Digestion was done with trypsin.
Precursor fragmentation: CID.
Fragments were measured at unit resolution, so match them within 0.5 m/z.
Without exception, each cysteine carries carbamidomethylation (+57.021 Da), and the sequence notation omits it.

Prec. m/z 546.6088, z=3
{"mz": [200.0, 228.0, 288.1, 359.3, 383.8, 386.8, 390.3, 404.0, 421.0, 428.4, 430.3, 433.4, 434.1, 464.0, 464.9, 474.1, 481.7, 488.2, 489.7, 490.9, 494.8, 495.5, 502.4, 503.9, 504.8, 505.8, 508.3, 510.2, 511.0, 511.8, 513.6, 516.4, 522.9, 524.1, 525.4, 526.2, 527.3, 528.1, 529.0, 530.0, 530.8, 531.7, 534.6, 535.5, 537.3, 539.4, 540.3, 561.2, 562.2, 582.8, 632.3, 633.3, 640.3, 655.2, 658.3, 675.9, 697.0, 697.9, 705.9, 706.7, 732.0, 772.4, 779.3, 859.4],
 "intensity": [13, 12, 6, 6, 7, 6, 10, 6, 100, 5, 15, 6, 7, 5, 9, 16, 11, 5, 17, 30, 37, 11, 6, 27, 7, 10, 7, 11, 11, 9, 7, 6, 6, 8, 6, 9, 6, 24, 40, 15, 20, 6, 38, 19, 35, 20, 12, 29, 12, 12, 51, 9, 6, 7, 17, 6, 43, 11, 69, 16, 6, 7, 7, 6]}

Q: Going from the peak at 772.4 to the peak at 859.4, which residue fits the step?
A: Delta = 87.0; match: serine (S) (residue mass 87.0).

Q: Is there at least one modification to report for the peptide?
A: No, none to report.

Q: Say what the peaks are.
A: 288.1 = y2 +LR | 359.3 = y3 +A | 474.1 = y4 +D | 561.2 = y5 +S | 632.3 = y6 +A | 779.3 = y7 +F | 390.3 = y7 2+ | 490.9 = y9 2+ +NS | 655.2 = y12 2+ +DTI | 705.9 = y13 2+ +T | 228.0 = b2 +NI | 658.3 = b6 | 772.4 = b7 +N | 859.4 = b8 +S | 430.3 = b8 2+ | 503.9 = b9 2+ +F | 539.4 = b10 2+ +A | 582.8 = b11 2+ +S | 675.9 = b13 2+ +DA | 481.7 = y9-H2O 2+ | 528.1 = b5-NH3 | 421.0 = b8-H2O 2+ | 494.8 = b9-H2O 2+ | 200.0 = a2 | 562.2 = y5 isotope | 633.3 = y6 isotope

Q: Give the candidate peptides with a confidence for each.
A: NITDTINSFASDALR
P(correct): 0.99
Competing matches: nothing close

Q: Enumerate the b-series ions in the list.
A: b2, b6, b7, b8, b9, b10, b11 and b13.

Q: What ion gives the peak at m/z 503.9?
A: m/z 503.9 represents b9 2+, namely the first 9 residues (NITDTINSF), charge 2+.